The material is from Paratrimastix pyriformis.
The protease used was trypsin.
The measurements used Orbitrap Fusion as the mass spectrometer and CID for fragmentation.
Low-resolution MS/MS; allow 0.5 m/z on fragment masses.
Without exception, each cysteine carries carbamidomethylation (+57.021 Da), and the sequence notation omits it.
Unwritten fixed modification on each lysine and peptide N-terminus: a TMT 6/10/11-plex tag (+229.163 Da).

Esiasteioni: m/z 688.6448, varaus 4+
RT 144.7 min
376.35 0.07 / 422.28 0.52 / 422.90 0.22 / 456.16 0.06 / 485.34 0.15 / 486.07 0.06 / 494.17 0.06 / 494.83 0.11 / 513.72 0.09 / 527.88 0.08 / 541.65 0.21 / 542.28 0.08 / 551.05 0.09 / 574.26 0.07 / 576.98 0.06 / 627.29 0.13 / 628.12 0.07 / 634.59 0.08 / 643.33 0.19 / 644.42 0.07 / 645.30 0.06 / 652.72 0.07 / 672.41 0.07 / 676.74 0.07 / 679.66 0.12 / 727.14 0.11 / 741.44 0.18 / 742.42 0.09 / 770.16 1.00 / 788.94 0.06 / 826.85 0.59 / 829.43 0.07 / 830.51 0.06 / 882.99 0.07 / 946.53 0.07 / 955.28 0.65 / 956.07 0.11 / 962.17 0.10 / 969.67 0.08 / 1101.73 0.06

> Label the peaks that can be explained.
y1 +K: 376.35
y3 +PT: 574.26
y5^2+ +LR: 422.28
y8^2+ +HGD: 576.98
y11^3+ +DIT: 494.83
y12^2+ +G: 770.16
y12^3+: 513.72
y13^2+ +L: 826.85
y14^2+ +I: 882.99
y16^2+ +GT: 962.17
b4: 643.33
b5 +W: 829.43
b8^2+ +GTI: 551.05
b16^2+: 955.28
b18^3+ +LR: 727.14
b7-H2O: 969.67
b4 M+1: 644.42

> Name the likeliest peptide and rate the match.
VSNLWGTILGDITHGDLRPTK
Confidence in the match: 99%

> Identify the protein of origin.
Uncharacterized protein (PAPYR_2631, A0ABQ8UQQ4), residues 142 to 162.

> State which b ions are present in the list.
b4, b5, b8, b16 and b18.

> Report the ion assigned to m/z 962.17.
Ion: y16^2+. m/z: 962.17. Corresponds to the last 16 residues (GTILGDITHGDLRPTK), charge 2+.

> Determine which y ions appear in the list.
y1, y3, y5, y8, y11, y12, y13, y14 and y16.